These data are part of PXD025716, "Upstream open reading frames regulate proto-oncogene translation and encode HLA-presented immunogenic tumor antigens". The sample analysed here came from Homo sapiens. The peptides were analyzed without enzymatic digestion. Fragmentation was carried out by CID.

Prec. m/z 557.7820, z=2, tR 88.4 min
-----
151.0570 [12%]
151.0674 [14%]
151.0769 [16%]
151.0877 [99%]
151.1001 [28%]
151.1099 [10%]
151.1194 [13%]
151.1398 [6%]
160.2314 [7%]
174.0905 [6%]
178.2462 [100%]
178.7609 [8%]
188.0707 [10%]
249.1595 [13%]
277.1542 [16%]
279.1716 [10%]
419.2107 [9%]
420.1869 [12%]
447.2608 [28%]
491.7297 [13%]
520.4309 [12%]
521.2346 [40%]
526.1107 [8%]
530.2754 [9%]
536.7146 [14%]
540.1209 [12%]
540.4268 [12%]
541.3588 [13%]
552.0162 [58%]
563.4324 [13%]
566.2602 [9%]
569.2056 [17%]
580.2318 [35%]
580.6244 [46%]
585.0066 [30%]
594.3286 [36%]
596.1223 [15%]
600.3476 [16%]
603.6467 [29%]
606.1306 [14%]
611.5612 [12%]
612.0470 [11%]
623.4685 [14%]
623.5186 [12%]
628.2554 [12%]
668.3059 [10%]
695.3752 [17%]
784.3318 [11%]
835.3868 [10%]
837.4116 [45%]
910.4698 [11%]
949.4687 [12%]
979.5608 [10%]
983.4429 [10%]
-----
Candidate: IYAVFTSQW
P(correct): 99%
PTMs: none; Share of listed intensity explained: 17%; Bonds covered: 5 of 8; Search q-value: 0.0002; Observed mass: 1113.549 Da; Residues whose order the peaks leave open: I1-Y2, A3-V4, S7-Q8
Labelled peaks: 420.1869 [y3], 521.2346 [y4], 668.3059 [y5], 277.1542 [b2], 447.2608 [b4], 594.3286 [b5], 695.3752 [b6], 910.4698 [b8], 249.1595 [a2]